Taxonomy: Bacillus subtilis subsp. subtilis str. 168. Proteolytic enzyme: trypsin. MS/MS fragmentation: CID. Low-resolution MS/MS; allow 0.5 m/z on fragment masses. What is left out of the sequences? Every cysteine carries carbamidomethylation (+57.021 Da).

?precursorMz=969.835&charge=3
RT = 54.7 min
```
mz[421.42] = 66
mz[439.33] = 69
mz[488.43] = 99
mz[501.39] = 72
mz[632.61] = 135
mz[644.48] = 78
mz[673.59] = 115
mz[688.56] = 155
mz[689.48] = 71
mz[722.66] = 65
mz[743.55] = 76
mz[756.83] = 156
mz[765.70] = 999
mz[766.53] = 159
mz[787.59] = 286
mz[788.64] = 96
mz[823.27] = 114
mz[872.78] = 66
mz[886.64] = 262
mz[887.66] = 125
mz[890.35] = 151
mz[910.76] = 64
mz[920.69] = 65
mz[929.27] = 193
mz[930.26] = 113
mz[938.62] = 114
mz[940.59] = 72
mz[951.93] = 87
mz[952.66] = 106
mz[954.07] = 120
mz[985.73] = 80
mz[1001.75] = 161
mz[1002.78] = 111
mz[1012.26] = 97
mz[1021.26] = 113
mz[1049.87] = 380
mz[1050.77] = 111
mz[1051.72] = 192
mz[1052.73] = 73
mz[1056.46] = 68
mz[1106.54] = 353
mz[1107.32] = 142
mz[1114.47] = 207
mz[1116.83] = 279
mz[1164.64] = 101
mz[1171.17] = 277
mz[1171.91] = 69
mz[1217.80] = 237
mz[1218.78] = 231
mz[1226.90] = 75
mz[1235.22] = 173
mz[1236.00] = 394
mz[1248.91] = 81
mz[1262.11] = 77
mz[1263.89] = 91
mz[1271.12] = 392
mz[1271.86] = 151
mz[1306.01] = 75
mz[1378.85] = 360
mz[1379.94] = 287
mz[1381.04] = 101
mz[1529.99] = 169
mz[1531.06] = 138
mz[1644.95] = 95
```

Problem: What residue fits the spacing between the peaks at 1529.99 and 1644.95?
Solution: Subtraction gives 114.96, which matches the residue mass of aspartate (D) (115.03).

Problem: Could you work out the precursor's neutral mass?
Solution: The neutral mass is 2906.483 Da, from (m/z − 1.00728) × 3.

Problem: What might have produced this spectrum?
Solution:
  (pyro)-QQKAEELGAIIVDPSKTDDVVAEIAER, confident

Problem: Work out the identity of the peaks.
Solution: 488.43 [y4+], 688.56 [y6+], 787.59 [y7+], 886.64 [y8+], 1001.75 [y9+], 501.39 [y9++], 1116.83 [y10+], 1217.80 [y11+], 673.59 [y12++], 1529.99 [y14+], 765.70 [y14++], 1644.95 [y15+], 823.27 [y15++], 872.78 [y16++], 929.27 [y17++], 985.73 [y18++], 1021.26 [y19++], 1049.87 [y20++], 1106.54 [y21++], 1235.22 [y23++], 1271.12 [y24++], 890.35 [y25+++], 439.33 [b4+], 938.62 [b9+], 1051.72 [b10+], 1263.89 [b12+], 632.61 [b12++], 1378.85 [b13+], 954.07 [b18++], 421.42 [b4-H2O+], 689.48 [y6+ iso1], 788.64 [y7+ iso1], 887.66 [y8+ iso1], 1002.78 [y9+ iso1], 1052.73 [b10+ iso1], 1379.94 [b13+ iso1], 1531.06 [y14+ iso1]

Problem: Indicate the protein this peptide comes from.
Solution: (R,R)-butanediol dehydrogenase (bdhA, O34788), residues 206 to 232.